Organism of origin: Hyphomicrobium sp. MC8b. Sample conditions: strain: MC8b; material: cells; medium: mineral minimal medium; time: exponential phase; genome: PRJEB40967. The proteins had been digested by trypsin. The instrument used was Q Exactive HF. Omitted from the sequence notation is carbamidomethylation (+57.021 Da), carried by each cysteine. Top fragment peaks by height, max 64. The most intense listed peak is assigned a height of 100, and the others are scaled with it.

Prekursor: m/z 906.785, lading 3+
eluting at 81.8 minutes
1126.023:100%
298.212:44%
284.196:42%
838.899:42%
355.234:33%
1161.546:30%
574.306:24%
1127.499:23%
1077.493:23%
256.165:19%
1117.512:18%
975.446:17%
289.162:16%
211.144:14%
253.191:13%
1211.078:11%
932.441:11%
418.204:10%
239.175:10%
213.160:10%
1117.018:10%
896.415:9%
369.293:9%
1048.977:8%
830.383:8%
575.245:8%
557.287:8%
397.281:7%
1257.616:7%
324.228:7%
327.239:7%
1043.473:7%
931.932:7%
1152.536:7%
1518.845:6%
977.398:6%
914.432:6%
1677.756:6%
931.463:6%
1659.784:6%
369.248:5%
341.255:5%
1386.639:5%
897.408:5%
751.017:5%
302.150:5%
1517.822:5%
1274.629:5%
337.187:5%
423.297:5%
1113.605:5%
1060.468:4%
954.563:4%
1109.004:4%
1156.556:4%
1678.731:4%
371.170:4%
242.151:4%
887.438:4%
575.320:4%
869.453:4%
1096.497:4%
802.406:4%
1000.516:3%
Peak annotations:
289.162 → y2+ +NR
418.204 → y3+ +E
574.306 → y4+ +R
802.406 → y6+ +LD
931.463 → y7+ +E
1274.629 → y10+ +TLE
838.899 → y13++ +CLE
896.415 → y14++ +D
931.932 → y15++ +A
975.446 → y16++ +S
1048.977 → y17++ +F
1077.493 → y18++ +G
1126.023 → y19++ +P
1161.546 → y20++ +A
1211.078 → y21++ +V
298.212 → b3+ +IAL
397.281 → b4+ +V
557.287 → y4-NH3+
914.432 → y7-NH3+
1043.473 → y8-NH3+
1156.556 → y9-NH3+
1257.616 → y10-NH3+
1386.639 → y11-NH3+
1659.784 → y13-NH3+
830.383 → y13-NH3++
1117.018 → y19-H2O++
1117.512 → y19-NH3++
1152.536 → y20-H2O++
213.160 → int LV
284.196 → int ALV
302.150 → int PGF
355.234 → int ALVA
575.245 → int PGFSAD
932.441 → y15++ isotope
ID: IALVAPGFSADCLETLEELDRENR [0.99]
Mods: only the fixed ones; Elemental formula: C116H188N32O41S; Monoisotopic mass: 2717.3330 Da; Intensity explained: 73%; Cleavages seen: 15 of 23; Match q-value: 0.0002; Stretches of unproven order: I1-L3, C12-E14, T15-E17, L19-D20, N23-R24